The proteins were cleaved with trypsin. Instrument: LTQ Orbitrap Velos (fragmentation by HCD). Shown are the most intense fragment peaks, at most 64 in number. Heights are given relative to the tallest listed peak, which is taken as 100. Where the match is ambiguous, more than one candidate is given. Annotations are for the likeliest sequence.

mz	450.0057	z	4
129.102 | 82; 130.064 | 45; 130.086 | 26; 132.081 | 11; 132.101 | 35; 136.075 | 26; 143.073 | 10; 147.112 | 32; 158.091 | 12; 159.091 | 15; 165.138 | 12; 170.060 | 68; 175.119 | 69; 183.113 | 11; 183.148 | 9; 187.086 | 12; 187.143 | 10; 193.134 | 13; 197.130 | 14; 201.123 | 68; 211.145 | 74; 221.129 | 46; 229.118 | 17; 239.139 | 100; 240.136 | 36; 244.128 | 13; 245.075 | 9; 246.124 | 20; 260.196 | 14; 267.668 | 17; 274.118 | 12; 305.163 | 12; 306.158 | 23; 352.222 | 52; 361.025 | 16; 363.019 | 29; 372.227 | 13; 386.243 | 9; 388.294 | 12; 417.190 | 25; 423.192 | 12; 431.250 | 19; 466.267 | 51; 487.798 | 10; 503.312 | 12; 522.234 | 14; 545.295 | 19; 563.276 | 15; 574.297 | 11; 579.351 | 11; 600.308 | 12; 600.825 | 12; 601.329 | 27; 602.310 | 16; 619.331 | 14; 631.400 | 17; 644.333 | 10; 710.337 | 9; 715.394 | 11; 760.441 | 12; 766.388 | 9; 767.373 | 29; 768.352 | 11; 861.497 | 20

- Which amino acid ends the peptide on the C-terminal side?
  K = lysine.

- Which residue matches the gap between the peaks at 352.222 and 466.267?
  Measured gap 114.045 versus residue mass 114.043: a match to asparagine (N).

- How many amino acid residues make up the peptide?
  The peptide is 15 residues long.

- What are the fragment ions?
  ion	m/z
y1	147.112
y2	260.196
y3	388.294
y4	503.312
y5+++	211.145
y6	760.441
y7	861.497
y7++	431.250
y8++	487.798
b2	239.139
b3	352.222
b4	466.267
b5	579.351
y1-H2O	129.102
y1-NH3	130.086
y10-H2O++	600.825
y10-NH3++	601.329
b2-H2O	221.129

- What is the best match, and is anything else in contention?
  (+42.01)-PVINIEDLTEKDKLK
ID confidence: very high